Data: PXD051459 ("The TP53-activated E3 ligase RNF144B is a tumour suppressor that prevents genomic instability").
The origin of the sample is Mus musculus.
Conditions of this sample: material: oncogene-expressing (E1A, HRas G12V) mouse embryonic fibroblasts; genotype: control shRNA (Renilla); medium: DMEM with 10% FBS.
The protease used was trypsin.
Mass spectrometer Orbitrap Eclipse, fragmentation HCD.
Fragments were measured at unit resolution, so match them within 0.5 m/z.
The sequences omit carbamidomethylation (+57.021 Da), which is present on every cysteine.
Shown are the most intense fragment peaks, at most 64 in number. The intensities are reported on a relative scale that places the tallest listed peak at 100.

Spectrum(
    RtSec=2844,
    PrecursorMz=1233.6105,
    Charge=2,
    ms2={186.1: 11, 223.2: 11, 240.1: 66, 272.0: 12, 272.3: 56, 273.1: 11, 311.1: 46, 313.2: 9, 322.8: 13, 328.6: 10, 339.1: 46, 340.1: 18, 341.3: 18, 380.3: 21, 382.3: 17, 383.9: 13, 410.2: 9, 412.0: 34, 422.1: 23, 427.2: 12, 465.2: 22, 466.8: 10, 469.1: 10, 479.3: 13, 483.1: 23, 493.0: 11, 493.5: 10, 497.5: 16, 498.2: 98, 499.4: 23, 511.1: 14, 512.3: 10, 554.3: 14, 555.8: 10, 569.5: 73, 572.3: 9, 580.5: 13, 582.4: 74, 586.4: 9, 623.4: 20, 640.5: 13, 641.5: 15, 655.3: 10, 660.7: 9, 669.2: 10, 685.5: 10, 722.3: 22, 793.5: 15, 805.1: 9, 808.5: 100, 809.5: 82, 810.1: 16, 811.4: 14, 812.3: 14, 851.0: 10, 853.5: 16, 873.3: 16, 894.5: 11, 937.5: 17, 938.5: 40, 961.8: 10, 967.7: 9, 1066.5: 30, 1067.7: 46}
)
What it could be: {"TAAPAAVSAATTTSAQEEPAAAPEPR": "99%"}
Mass error: +1.2 ppm
Share of listed intensity explained: 48%
Cleavages seen: 13 of 25
Protein match: Serine/arginine repetitive matrix protein 1 (Srrm1, Q52KI8)
Observed mass: 2465.206 Da
Termini: one end was not made by the enzyme
Order not shown by the fragments: T1-P4, T11-Q16, P19-A20, P23-E24, P25-R26
Fragment matches:
272.3,y2
313.2,a4
341.3,b4
412.0,b5
465.2,b6-18
483.1,b6
498.2,y4
499.4,y4 13C
554.3,a7
569.5,y5
582.4,b7
623.4,y6-17
640.5,y6
641.5,a8
669.2,b8
722.3,b9-18
793.5,b10-18
808.5,y8
811.4,b10
894.5,b11-18
937.5,y9
1066.5,y10